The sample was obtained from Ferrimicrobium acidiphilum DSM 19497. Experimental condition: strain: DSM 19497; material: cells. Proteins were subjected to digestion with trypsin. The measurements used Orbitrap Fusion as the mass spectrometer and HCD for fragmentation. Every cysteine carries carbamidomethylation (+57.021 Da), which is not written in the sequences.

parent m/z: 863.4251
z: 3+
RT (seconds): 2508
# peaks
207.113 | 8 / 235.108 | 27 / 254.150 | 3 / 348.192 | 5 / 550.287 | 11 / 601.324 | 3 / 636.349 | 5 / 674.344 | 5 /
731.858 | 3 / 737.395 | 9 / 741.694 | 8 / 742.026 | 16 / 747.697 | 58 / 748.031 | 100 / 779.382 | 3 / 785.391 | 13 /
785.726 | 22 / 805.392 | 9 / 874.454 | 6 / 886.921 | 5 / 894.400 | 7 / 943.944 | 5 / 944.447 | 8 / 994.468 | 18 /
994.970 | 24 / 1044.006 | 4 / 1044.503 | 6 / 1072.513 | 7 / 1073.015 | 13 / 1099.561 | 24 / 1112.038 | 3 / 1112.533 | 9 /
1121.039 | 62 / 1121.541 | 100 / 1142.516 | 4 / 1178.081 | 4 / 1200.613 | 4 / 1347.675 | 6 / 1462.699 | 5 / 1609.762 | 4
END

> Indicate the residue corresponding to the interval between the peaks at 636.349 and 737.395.
Observed difference: 101.046. Matching residue: threonine (T). Residue mass: 101.048.

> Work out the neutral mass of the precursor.
Computed: 2587.253 Da. Method: (m/z − 1.00728) × 3.

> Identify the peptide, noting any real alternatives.
YALPGVTNYFDFTPQHTASFVGR (prob. 99%)

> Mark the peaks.
a2 (207.113), b2 (235.108), internal PGV (254.150), b3 (348.192), y10++ (550.287), y6 (636.349), y12++ (674.344), y13++ (731.858), y7 (737.395), y20+++ (747.697), y20+++ iso1 (748.031), y21+++ (785.391), y21+++ iso1 (785.726), y14++ (805.392), y8 (874.454), y15++ (886.921), y16++ (943.944), y16++ iso1 (944.447), y17++ (994.468), y17++ iso1 (994.970), y18++ (1044.006), y18++ iso1 (1044.503), y19++ (1072.513), y19++ iso1 (1073.015), y10 (1099.561), y20-H2O++ (1112.038), y20-NH3++ (1112.533), y20++ (1121.039), y20++ iso1 (1121.541), y11 (1200.613), y12 (1347.675), y13 (1462.699), y14 (1609.762)